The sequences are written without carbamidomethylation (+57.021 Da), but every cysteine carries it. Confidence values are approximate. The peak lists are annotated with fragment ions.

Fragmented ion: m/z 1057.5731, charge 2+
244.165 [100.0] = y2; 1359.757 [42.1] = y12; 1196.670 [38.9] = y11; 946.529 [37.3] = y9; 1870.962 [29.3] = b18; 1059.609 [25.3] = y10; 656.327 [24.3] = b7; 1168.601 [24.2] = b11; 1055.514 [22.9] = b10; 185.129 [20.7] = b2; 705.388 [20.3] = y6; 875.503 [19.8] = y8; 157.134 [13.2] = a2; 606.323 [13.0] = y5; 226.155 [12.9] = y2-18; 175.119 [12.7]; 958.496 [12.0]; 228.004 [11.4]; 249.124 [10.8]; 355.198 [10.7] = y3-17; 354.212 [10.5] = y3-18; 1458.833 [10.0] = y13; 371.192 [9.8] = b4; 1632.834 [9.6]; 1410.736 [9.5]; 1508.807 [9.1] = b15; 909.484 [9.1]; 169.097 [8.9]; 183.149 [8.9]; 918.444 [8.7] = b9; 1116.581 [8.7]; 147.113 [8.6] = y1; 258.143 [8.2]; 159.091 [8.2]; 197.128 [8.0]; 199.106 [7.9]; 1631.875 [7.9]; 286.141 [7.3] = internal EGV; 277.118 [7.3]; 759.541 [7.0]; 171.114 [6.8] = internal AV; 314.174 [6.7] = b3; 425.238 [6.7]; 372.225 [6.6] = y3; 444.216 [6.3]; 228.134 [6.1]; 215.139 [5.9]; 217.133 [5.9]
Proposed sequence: ALEGVDAVYHLAGLVSFQPK (secure, 99%)
Mods: none
Monoisotopic mass: 2113.1208 Da
Precursor mass error: +5.1 ppm
Intensity explained: 74%
Backbone bonds with an ion: 14 of 19

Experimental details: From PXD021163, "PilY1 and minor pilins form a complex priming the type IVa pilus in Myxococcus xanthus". The sample comes from Myxococcus xanthus DK 1622. The sample: strain: DK1622 derivative. Digestion enzyme: trypsin. The data come from Q Exactive.